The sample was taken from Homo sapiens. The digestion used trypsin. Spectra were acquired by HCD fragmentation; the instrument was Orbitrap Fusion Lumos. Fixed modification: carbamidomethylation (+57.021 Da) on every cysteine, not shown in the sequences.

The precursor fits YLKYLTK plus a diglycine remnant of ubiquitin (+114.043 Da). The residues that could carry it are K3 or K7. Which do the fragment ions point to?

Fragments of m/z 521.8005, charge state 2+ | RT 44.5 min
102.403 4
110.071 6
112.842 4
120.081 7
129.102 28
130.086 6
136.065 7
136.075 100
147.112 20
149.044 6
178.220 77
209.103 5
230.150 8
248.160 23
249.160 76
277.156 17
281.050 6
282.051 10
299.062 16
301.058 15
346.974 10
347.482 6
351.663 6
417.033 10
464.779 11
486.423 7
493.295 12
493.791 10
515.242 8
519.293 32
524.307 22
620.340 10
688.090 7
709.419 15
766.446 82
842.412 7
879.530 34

Judged by y_2 at 248.160, b_3 at 519.293 and y_4 at 524.307, the fit is to K3 and not to K7. Answer: K3 (YLK[+114.0429]YLTK).

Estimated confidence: 0.99
Labelled peaks: y_1-H2O 129.102; y_1-NH3 130.086; immonium Y 136.075; y_1 147.112; y_2-H2O 230.150; y_2 248.160; a_2 249.160; b_2 277.156; b_3 519.293; y_4 524.307; internal K[+114.0429]YLT 620.340; y_5 766.446; y_6 879.530